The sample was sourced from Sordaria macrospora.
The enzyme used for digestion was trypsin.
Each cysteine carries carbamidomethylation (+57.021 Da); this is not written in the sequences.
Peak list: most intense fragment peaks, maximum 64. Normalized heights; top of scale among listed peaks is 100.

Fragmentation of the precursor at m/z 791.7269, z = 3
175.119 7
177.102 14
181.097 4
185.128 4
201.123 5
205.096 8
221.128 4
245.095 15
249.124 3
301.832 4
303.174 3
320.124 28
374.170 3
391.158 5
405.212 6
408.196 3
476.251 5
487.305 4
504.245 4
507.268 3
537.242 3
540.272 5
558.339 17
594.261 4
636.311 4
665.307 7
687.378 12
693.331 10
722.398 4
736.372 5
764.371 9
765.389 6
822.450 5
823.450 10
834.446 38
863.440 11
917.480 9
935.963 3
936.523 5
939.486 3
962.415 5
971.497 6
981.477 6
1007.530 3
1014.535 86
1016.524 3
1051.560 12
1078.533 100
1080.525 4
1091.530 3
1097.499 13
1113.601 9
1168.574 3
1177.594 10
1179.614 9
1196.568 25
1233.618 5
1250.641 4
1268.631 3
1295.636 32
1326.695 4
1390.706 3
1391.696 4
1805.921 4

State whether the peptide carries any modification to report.
Yes. Present: oxidation on M15.

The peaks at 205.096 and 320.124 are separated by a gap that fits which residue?
The spacing comes out at 115.028. That corresponds to aspartate (D), residue mass 115.027.

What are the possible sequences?
GFDIAGVEGHNVVPM[+15.9949]FEAALQR
Chance of being right: 0.98
Alternative assignments: nothing close

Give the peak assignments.
  175.119 y_1
  177.102 a_2
  185.128 internal-IA
  205.096 b_2
  245.095 internal-PM[+15.9949]
  303.174 y_2
  320.124 b_3
  408.196 internal-GHNV
  476.251 a_5
  504.245 b_5
  558.339 y_5
  687.378 y_6
  834.446 y_7
  917.480 y_8-CH4SO
  981.477 y_8
  1014.535 y_9-CH4SO
  1078.533 y_9
  1097.499 b_11
  1113.601 y_10-CH4SO
  1168.574 a_12
  1177.594 y_10
  1196.568 b_12
  1295.636 b_13
  1390.706 y_12
  1805.921 y_17-CH4SO

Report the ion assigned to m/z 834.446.
The m/z 834.446 peak is y_7, meaning the last 7 residues (FEAALQR), charge 1+.

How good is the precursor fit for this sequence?
theoretical_mz=791.7267; error=+0.2 ppm.